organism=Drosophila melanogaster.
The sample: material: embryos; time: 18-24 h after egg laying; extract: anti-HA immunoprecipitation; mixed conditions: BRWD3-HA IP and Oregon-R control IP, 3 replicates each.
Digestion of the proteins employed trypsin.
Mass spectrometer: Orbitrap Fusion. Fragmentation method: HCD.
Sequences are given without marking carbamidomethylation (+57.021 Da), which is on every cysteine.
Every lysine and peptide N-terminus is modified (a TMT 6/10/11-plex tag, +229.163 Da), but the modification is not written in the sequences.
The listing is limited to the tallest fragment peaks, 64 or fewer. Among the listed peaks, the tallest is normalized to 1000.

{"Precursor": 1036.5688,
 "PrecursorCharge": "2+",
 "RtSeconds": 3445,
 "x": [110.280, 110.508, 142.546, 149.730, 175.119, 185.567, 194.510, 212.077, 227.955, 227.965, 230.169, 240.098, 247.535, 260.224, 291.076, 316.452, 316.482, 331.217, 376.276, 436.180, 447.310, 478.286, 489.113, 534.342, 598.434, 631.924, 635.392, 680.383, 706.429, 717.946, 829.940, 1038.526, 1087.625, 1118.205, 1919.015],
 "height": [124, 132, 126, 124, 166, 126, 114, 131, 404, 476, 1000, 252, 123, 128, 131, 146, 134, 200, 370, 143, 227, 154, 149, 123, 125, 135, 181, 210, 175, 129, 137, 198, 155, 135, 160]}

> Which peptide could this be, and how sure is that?
TFTTQETITNATSAK 0.99

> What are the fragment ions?
376.28  y1
447.31  y2
534.34  y3
635.39  y4
706.43  y5
331.22  b1
478.29  b2
680.38  b4
1038.53  b7
230.17  tag ion